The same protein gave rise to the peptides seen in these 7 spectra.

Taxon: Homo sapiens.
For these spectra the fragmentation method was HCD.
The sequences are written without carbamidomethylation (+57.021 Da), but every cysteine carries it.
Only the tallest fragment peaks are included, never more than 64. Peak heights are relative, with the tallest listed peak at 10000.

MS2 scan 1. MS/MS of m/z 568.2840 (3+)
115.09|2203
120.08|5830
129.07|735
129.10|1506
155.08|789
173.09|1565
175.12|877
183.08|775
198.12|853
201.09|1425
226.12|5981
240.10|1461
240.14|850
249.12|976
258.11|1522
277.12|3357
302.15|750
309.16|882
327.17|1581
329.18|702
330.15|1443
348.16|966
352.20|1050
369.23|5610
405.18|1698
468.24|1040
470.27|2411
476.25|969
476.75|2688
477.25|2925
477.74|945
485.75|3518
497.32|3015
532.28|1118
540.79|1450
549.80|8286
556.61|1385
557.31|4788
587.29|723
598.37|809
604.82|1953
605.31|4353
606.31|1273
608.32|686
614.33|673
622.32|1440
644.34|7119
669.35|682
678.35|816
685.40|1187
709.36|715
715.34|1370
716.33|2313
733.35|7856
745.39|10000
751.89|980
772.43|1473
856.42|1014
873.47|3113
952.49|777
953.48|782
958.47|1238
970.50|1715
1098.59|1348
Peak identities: 120.08 imm F; 173.09 int. EA-CO; 175.12 y1+; 183.08 int. EA-H2O; 198.12 int. QP-CO; 201.09 int. EA; 226.12 int. QP; 240.10 int. EQ-H2O; 240.14 b2-H2O+; 249.12 int. FE-CO; 258.11 int. EQ; 277.12 int. FE; 309.16 int. PQT-H2O; 327.17 int. PQT; 329.18 b3+; 330.15 int. EAF-H2O; 348.16 int. EAF; 352.20 y3-NH3+; 369.23 y3+; 405.18 int. FEQ; 470.27 y4+; 476.25 b4+; 476.75 y9-H2O++; 477.25 y9-H2O++ isotope; 485.75 y9++; 557.31 y5+; 644.34 y6+; 715.34 b6-H2O+; 733.35 b6+; 745.39 y7+; 856.42 y8-NH3+; 952.49 y9-H2O+; 953.48 y9-H2O+ isotope; 958.47 b8+; 970.50 y9+
What it could be:
1. KEAFEQPQTSSTPPR | near certain, 99%

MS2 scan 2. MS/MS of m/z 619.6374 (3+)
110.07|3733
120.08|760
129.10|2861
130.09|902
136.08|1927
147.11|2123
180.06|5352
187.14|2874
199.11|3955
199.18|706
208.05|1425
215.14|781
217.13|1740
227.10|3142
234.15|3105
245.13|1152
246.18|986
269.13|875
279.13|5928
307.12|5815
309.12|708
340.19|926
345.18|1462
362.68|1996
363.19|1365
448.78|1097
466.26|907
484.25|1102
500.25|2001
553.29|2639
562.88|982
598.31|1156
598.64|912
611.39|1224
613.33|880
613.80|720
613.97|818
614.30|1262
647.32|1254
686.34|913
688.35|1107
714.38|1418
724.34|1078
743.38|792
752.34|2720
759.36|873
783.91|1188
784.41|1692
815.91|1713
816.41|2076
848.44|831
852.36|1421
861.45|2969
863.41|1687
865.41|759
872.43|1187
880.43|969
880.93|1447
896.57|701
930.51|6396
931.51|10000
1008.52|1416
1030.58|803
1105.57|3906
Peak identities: 110.07 imm H; 120.08 imm F; 129.10 y1-H2O+; 130.09 y1-NH3+; 147.11 y1+; 199.11 a2+; 227.10 b2+; 234.15 y2+; 340.19 b3+; 345.18 y3-H2O+; 363.19 y3+; 500.25 y4+; 553.29 y9++; 613.33 y5+; 688.35 b6-CH4SO+; 714.38 y6+; 724.34 a6+; 752.34 b6+; 759.36 y12++; 783.91 y13-CH4SO++; 784.41 y13-CH4SO++ isotope; 815.91 y13++; 816.41 y13++ isotope; 861.45 y7+; 880.43 y14++; 880.93 y14++ isotope; 1008.52 y8+; 1105.57 y9+
What it could be:
1. PELM[Oxidation]QHPFFTLHESK | near certain, 99%

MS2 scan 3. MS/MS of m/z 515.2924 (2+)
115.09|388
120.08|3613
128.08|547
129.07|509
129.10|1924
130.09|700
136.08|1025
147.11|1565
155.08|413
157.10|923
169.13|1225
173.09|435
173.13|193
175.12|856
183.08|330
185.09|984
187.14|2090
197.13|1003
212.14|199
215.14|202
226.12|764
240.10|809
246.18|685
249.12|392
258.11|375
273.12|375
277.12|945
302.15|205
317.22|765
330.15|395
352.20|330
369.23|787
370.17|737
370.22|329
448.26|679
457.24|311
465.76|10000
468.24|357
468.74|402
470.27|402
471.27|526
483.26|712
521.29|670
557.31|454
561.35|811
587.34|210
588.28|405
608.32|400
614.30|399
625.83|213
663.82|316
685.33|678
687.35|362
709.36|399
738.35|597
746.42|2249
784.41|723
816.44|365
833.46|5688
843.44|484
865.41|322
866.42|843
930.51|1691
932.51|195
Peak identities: 129.10 y1-H2O+; 130.09 y1-NH3+; 147.11 y1+; 157.10 int. PS-CO; 169.13 a2+; 185.09 int. PS; 197.13 b2+; 246.18 y2+; 273.12 int. SGQ; 317.22 y3+; 370.17 int. PSGQ; 448.26 y4+; 457.24 y9-NH3++; 465.76 y9++; 483.26 int. PSGQI; 561.35 y5+; 614.30 int. PSGQIM; 746.42 y7+; 784.41 b8+; 816.44 y8-NH3+; 833.46 y8+; 930.51 y9+
What it could be:
1. VPSGQIMAVK | near certain, 99%

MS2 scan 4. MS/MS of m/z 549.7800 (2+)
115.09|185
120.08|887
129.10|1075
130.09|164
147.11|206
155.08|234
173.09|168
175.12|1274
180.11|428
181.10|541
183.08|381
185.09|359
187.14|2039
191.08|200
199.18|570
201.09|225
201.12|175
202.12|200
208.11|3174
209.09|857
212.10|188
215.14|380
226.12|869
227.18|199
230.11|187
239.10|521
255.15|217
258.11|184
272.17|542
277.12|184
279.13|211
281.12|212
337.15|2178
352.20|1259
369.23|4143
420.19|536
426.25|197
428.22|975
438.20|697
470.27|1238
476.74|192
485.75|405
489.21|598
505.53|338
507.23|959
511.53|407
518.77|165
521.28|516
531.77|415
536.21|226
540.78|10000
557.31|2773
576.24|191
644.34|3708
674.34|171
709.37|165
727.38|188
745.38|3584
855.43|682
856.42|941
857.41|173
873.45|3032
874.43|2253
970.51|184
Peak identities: 175.12 y1+; 202.12 int. QT-CO; 208.11 b2-H2O+; 209.09 b2-NH3+; 212.10 int. QT-H2O; 226.12 b2+; 230.11 int. QT; 255.15 y2-NH3+; 272.17 y2+; 337.15 b3-NH3+; 352.20 y3-NH3+; 369.23 y3+; 428.22 y8-H2O++; 438.20 b4-NH3+; 470.27 y4+; 476.74 y9-H2O++; 485.75 y9++; 540.78 precursor-H2O++; 557.31 y5+; 644.34 y6+; 727.38 y7-H2O+; 745.38 y7+; 855.43 y8-H2O+; 856.42 y8-NH3+; 873.45 y8+; 970.51 y9+
What it could be:
1. QPQTSSTPPR | near certain, 99%

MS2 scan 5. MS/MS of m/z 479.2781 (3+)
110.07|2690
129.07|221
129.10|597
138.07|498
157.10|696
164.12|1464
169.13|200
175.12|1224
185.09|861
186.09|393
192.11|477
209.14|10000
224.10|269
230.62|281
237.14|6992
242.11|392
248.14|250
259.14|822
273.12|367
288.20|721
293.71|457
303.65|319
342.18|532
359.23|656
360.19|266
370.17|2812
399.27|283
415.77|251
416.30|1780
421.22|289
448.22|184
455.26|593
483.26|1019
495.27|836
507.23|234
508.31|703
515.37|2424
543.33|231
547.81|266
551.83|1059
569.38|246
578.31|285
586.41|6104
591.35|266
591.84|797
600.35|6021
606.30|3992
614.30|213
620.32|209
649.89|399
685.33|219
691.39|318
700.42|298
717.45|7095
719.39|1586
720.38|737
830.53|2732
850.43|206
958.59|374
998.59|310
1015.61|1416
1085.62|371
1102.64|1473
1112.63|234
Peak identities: 110.07 imm H; 157.10 int. PS-CO; 185.09 int. PS; 186.09 int. GQ; 209.14 a2+; 224.10 int. PSG-H2O; 230.62 b5-H2O++; 237.14 b2+; 242.11 int. PSG; 273.12 int. SGQ; 288.20 y2+; 293.71 y5++; 303.65 b6++; 359.23 y6++; 360.19 b7++; 370.17 int. PSGQ; 399.27 y3-NH3+; 415.77 y7++; 416.30 y3+; 421.22 b4+; 483.26 int. PSGQI; 508.31 y9++; 515.37 y4+; 551.83 y10++; 569.38 y5-NH3+; 578.31 a6+; 586.41 y5+; 591.35 y11-H2O++; 591.84 y11-NH3++; 600.35 y11++; 606.30 b6+; 614.30 int. PSGQIM; 649.89 y12++; 691.39 a7+; 700.42 y6-NH3+; 717.45 y6+; 719.39 b7+; 830.53 y7+; 850.43 b8+; 958.59 y8+; 998.59 y9-NH3+; 1015.61 y9+; 1085.62 y10-NH3+; 1102.64 y10+
What it could be:
1. HVPSGQIMAVKRI | near certain, 99%

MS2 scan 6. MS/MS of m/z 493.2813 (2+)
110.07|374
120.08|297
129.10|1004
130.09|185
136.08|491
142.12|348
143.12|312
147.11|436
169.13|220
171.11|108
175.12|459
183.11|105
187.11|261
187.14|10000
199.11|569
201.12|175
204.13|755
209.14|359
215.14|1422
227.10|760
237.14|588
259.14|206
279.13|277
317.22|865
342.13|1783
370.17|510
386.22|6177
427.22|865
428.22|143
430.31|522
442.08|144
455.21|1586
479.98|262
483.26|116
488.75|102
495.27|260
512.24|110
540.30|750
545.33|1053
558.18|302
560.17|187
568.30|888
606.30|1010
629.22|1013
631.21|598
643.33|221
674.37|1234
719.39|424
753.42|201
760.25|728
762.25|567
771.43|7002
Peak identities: 129.10 y1-H2O+; 130.09 y1-NH3+; 143.12 int. LG-CO; 147.11 y1+; 171.11 int. LG; 187.11 y2-NH3+; 187.14 a2+; 199.11 int. PE-CO; 204.13 y2+; 215.14 b2+; 227.10 int. PE; 317.22 y3+; 342.13 int. PED; 386.22 y7++; 430.31 y4+; 455.21 int. IPED; 545.33 y5+; 568.30 int. PEDIL; 674.37 y6+; 753.42 y7-H2O+; 771.43 y7+
What it could be:
1. TIPEDILGK | near certain, 99%

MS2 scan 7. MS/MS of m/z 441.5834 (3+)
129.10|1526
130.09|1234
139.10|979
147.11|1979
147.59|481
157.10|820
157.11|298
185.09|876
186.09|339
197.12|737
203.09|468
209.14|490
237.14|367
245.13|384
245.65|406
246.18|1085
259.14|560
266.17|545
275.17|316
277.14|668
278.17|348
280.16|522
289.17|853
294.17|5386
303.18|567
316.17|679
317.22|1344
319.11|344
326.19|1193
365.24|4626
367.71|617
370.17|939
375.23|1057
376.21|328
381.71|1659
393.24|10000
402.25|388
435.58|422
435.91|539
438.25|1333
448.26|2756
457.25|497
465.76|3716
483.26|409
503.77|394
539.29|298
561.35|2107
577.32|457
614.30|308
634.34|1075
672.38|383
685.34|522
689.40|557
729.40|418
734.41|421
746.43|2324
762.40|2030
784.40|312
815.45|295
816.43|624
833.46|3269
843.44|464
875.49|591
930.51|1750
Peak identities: 129.10 y1-H2O+; 130.09 y1-NH3+; 147.11 y1+; 147.59 b2++; 157.10 int. PS-CO; 185.09 int. PS; 186.09 int. GQ; 197.12 b3++; 203.09 int. MA; 237.14 b4-NH3++; 245.13 int. IM; 245.65 b4++; 246.18 y2+; 266.17 a2+; 277.14 b2-NH3+; 280.16 b5-H2O++; 289.17 b5++; 294.17 b2+; 316.17 int. IMA; 317.22 y3+; 365.24 a3+; 370.17 int. PSGQ; 375.23 b3-H2O+; 376.21 b3-NH3+; 381.71 b7++; 393.24 b3+; 435.58 precursor-H2O+++; 435.91 precursor-NH3+++; 438.25 b8++; 448.26 y4+; 457.25 y9-NH3++; 465.76 y9++; 483.26 int. PSGQI; 503.77 b9++; 539.29 b10++; 561.35 y5+; 577.32 b5+; 614.30 int. PSGQIM; 634.34 b6+; 672.38 y6-NH3+; 689.40 y6+; 729.40 y7-NH3+; 734.41 a7+; 746.43 y7+; 762.40 b7+; 815.45 y8-H2O+; 816.43 y8-NH3+; 833.46 y8+; 875.49 b8+; 930.51 y9+
What it could be:
1. RHVPSGQIMAVK | near certain, 99%

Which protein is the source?
Dual specificity mitogen-activated protein kinase kinase 6 (MAP2K6, P52564).

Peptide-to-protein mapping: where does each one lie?
KEAFEQPQTSSTPPR (17-31), QPQTSSTPPR (22-31), RHVPSGQIMAVK (71-82), HVPSGQIMAVKRI (72-84), VPSGQIMAVK (73-82), TIPEDILGK (149-157), PELMQHPFFTLHESK (306-320).

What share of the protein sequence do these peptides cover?
Covered residues: 53/334 (16%).